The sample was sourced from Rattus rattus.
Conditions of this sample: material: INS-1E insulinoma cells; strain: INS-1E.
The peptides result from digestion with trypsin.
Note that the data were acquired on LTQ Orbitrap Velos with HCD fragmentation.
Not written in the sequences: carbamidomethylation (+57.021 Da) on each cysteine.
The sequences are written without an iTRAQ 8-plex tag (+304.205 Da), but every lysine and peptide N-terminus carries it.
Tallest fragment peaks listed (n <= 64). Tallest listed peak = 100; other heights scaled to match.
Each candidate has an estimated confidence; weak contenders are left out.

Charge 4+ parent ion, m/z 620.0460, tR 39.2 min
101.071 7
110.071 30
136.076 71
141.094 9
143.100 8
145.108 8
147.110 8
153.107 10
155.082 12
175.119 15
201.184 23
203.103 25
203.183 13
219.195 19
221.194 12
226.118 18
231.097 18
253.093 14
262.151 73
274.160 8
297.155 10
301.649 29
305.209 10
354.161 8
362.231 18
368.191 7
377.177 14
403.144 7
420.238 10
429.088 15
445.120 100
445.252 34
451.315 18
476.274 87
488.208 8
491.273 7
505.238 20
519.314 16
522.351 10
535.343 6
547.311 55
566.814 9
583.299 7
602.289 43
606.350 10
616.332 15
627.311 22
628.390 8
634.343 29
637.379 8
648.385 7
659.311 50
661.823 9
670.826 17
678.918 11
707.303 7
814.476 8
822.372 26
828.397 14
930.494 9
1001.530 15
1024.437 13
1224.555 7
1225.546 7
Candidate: GNASPGAAAHDSISDYGPQDSR 99%
Mods: only the fixed ones; Intensity explained: 64%; Bonds covered: 16 of 21; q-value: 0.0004; Protein match: Transcription factor 20 (Tcf20, A0A8I5YBI4); Observed mass: 2476.155 Da; Residues whose order the peaks leave open: P5-A8, H10-D11, S14-D15
Ion assignments: 476.274 [b2+], 262.151 [y2+], 136.076 [immonium Y], 547.311 [b3+], 659.311 [y6+], 602.289 [y5+], 110.071 [immonium H], 634.343 [b4+], 301.649 [y5++], 822.372 [y7+], 627.311 [b11++], 505.238 [y4+], 226.118 [int PQ], 362.231 [b1+], 670.826 [b12++], 519.314 [a3+], 175.119 [y1+], 1001.530 [b9+], 616.332 [b4-H2O+], 828.397 [b15++], 377.177 [y3+], 253.093 [int HD], 1024.437 [y9+], 155.082 [int PG], 606.350 [a4+], 305.209 [whole tag], 297.155 [int PGAA], 661.823 [b12-H2O++], 930.494 [b8+], 488.208 [y4-NH3+], 368.191 [int PGAAA], 1225.546 [y11+ isotope], 1224.555 [y11+], 101.071 [immonium Q]